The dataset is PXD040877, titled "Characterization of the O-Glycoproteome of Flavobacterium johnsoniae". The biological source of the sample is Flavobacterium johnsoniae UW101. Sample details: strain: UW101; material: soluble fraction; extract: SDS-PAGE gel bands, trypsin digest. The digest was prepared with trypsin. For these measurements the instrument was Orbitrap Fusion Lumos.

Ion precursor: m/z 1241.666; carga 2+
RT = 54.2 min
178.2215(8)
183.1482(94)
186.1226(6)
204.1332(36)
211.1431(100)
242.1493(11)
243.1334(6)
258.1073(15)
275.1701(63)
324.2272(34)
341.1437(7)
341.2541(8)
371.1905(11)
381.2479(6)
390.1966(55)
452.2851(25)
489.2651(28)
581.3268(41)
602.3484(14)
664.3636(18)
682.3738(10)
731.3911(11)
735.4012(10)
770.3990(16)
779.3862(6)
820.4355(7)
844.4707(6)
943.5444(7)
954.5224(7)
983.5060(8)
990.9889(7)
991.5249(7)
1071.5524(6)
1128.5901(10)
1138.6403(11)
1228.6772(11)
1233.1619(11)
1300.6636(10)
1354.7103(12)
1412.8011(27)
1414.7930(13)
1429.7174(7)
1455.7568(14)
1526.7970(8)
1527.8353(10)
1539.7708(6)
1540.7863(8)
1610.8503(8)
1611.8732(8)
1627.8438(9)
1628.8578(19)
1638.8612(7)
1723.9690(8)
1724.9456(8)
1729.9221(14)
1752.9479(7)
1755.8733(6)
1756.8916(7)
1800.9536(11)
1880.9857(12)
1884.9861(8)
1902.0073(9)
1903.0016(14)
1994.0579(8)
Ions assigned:
ion	m/z
y2 +GK	204.1332
y3 +A	275.1701
y4 +D	390.1966
y5 +V	489.2651
y6 +L	602.3484
y7 +E	731.3911
y8 +I	844.4707
y9 +V	943.5444
y11 +RE	1228.6772
y13 +AI	1412.8011
y14 +D	1527.8353
y16 +TT	1729.9221
y17 +A	1800.9536
y18 +T	1902.0073
b2 +(+26.02)-AL	211.1431
b3 +L	324.2272
b4 +Q	452.2851
b5 +E	581.3268
b6 +T	682.3738
b14++	770.3990
b15 +V	1638.8612
b17 +IE	1880.9857
b18 +L	1994.0579
y2-H2O	186.1226
y15-H2O	1610.8503
y18-NH3	1884.9861
y20-NH3++	1071.5524
b6-H2O	664.3636
b7-H2O	735.4012
a2	183.1482
parent-NH3++	1233.1619
internal-LQ	242.1493
internal-IE	243.1334
internal-QE	258.1073
internal-LQE	371.1905
y18 isotope	1903.0016
Sequence: (+26.02)-ALLQETATTDAIREVIELVDAGK
ID confidence: 90%
Monoisotopic mass: 2481.3326 Da | Explained intensity: 76% | Backbone bonds with an ion: 17 of 22 | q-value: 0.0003 | Protein match: 2,3,4,5-tetrahydropyridine-2,6-dicarboxylate N-succinyltransferase (Fjoh_2524, A5FGW7)